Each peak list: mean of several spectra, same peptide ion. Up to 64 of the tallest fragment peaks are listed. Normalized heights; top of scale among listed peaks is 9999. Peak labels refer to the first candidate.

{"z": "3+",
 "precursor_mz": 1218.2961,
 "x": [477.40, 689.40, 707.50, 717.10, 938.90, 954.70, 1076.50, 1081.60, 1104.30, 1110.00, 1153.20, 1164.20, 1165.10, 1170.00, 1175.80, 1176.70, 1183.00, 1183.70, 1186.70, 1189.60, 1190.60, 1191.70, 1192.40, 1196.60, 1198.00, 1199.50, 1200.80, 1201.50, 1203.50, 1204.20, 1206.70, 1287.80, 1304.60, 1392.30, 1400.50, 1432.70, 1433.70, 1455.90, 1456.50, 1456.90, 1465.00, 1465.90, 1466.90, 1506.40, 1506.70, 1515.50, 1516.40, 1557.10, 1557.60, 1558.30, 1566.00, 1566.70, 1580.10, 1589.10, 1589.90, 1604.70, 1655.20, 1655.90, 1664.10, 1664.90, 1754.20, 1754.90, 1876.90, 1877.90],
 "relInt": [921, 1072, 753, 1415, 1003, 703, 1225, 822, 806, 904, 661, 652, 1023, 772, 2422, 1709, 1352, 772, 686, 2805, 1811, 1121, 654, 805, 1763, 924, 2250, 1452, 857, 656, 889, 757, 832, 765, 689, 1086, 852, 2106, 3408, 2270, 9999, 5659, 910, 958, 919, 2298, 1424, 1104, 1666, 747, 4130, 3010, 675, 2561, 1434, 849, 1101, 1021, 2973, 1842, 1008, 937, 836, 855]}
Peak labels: y4 at 477.40, b7-H2O at 707.50, y13++ at 717.10, y18++ at 938.90, b28+++ at 954.70, y10 at 1076.50, y21++ at 1081.60, y11 at 1189.60, y11 iso1 at 1190.60, y12 at 1304.60, y13 at 1432.70, y13 iso1 at 1433.70, y28-H2O++ at 1455.90, y28++ at 1465.00, y29-H2O++ at 1506.40, y29++ at 1515.50, y30++ at 1566.00, b31++ at 1589.10, y15 at 1604.70, y32++ at 1664.10, b34++ at 1754.20, y18 at 1876.90, y18 iso1 at 1877.90
Candidate sequences:
- Q[Gln->pyro-Glu]SKPVTTPEEIAQVATISANGDKDIGNIISDAMKK (90%)
Molecular formula: C156H262N42O56S
Calculated monoisotopic mass: 3651.8666 Da
Order not shown by the fragments: Q1-K3, P4-V5, P8-V14, A15-I17, S18-N20, G21-D22, G26-I28, I29-D31, A32-K34

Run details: Sample species: Rattus norvegicus. Acquired with CID fragmentation. Low-resolution MS/MS; allow 0.5 m/z on fragment masses.